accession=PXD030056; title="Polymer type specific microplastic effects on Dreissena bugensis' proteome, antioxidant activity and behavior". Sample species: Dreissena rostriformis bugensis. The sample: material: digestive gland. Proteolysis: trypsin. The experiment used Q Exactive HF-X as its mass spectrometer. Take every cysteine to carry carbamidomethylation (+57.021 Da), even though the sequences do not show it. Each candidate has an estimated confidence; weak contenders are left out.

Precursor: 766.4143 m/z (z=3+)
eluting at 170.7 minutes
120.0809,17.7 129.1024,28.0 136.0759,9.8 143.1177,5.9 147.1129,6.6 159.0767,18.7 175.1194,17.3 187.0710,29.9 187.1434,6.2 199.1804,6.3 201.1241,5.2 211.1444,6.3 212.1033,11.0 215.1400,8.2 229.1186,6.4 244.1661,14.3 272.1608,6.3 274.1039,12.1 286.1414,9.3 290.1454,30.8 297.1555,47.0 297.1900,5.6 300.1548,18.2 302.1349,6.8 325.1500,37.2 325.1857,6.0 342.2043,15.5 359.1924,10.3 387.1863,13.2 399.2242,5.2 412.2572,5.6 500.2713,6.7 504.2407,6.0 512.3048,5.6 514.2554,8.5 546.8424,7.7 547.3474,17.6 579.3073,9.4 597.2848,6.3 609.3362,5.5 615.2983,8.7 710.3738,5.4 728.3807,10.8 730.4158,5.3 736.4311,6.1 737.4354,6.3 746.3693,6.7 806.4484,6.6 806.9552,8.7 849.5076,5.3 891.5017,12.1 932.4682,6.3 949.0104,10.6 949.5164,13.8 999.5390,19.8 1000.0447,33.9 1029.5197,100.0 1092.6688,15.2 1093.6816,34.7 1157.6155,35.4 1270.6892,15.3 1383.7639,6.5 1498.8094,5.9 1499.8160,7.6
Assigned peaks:
ion	m/z
y(1) +R	175.12
y(2) +D	290.15
y(4) +VD	504.24
y(6) +IE	746.37
y(8) +SV	932.47
y(9) +P	1029.52
y(10) +K	1157.62
y(10)++	579.31
y(11) +I	1270.69
y(13) +DL	1498.81
y(14)++ +I	806.45
y(16)++ +GI	891.50
y(17)++ +D	949.01
y(18)++ +T	999.54
b(2) +DA	187.07
b(3) +I	300.15
a(2)	159.08
a(3)	272.16
internal-IT-CO	187.14
internal-ID-CO	201.12
internal-IT	215.14
internal-ID	229.12
internal-TDG	274.10
internal-DGI	286.14
internal-IID	342.20
internal-ITDG	387.19
internal-DGII	399.22
internal-KPSV	412.26
y(14)++ M+1	806.96
y(17)++ M+1	949.52
y(18)++ M+1	1000.04
y(13) M+1	1499.82
Peptide: DAITDGIIDLIKPSVIEVDDR, confident
Elemental formula: C100H169N25O36; Monoisotopic mass: 2296.2162 Da; Explained intensity: 57%; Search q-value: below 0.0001